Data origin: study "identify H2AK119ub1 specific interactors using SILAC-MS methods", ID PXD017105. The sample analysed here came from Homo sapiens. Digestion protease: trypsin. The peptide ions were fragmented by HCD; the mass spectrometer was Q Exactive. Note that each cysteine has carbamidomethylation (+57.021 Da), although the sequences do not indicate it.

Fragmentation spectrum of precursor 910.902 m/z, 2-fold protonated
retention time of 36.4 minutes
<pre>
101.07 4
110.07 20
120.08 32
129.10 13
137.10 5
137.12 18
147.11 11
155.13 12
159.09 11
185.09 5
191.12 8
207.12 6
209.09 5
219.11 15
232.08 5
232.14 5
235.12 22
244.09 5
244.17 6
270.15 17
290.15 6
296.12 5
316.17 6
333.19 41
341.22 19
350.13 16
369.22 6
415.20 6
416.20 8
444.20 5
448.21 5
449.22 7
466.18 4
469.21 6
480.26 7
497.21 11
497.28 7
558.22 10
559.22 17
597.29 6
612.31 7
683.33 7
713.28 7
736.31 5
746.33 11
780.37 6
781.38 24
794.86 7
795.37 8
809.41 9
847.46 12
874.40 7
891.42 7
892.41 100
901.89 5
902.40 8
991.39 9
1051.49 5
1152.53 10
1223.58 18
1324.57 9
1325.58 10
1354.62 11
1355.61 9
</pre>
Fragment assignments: 155.13 y1 +K[Label:13C(6)15N(2)] | 270.15 y2 +D | 369.22 y3 +V | 497.28 y4 +Q | 612.31 y5 +D | 497.21 b5 | 713.28 b7 +SE | 991.39 b9 +MF | 137.12 y1-18 | 480.26 y4-17 | 469.21 a5 | 901.89 precursor-18^2 | 101.07 immonium Q | 110.07 immonium H | 120.08 immonium F | 902.40 precursor-18^2+i
Putative peptide: SASNHSEMFFADQVDK[Label:13C(6)15N(2)] 0.95
Molecular formula: C71[13C]6H113N19[15N]2O28S | Share of listed intensity explained: 24% | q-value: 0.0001 | Source protein: Lysine-specific demethylase PHF2 (PHF2, O75151) | Order not fixed by the main ion series: S1-H5, S6-E7, M8-F9, F10-A11